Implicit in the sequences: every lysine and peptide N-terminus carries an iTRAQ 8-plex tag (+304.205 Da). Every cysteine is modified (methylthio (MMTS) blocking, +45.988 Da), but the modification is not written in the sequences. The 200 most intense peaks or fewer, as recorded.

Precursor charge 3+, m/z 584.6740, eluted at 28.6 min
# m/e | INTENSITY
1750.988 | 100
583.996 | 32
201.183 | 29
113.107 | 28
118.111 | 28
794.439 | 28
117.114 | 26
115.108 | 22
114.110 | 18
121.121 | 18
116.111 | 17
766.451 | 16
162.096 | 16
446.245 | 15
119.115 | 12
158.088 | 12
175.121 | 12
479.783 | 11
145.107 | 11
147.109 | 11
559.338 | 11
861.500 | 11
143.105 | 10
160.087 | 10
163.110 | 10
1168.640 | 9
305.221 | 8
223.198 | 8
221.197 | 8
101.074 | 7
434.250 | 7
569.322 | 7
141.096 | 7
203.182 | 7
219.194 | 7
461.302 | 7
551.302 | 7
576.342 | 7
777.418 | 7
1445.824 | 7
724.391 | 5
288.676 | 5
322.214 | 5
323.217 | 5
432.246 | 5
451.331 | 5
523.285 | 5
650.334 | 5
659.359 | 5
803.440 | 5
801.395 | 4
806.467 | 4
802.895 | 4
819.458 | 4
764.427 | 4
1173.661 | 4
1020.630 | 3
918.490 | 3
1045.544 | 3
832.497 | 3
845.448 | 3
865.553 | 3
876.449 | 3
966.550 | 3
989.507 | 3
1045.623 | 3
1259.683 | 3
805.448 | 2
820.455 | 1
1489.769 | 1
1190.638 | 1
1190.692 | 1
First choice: RDFAPPGQQK (strong, 90%)
Modified residues: only the fixed ones
Formula: C64[13C]14H126N22[15N]2O21
Calculated mass: 1750.9940 Da
Mass error: +3.5 ppm
Share of listed intensity explained: 36%
Bonds covered: 5 of 9
From protein: Voltage-gated monoatomic cation channel TMEM109 (TMEM109, Q9BVC6)
Organism: Homo sapiens
Order taken from the database: F3-A4, P6-G7, Q8-K10
Annotation: [(113.107, "tag reporter"), (118.111, "tag reporter"), (794.439, "b4"), (117.114, "tag reporter"), (115.108, "tag reporter"), (114.110, "tag reporter"), (121.121, "tag reporter"), (116.111, "tag reporter"), (446.245, "b5 2+"), (119.115, "tag reporter"), (479.783, "y6 2+"), (861.500, "y5"), (461.302, "b1"), (576.342, "b2"), (777.418, "b4-NH3"), (288.676, "b2 2+"), (523.285, "b7 2+"), (1045.544, "b7")]

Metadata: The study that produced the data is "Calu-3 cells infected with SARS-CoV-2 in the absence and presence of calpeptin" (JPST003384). Sample: Homo sapiens. Sample conditions: strain: Calu-3; material: cells. Proteins were digested with trypsin. Instrument for these spectra: TripleTOF 5600.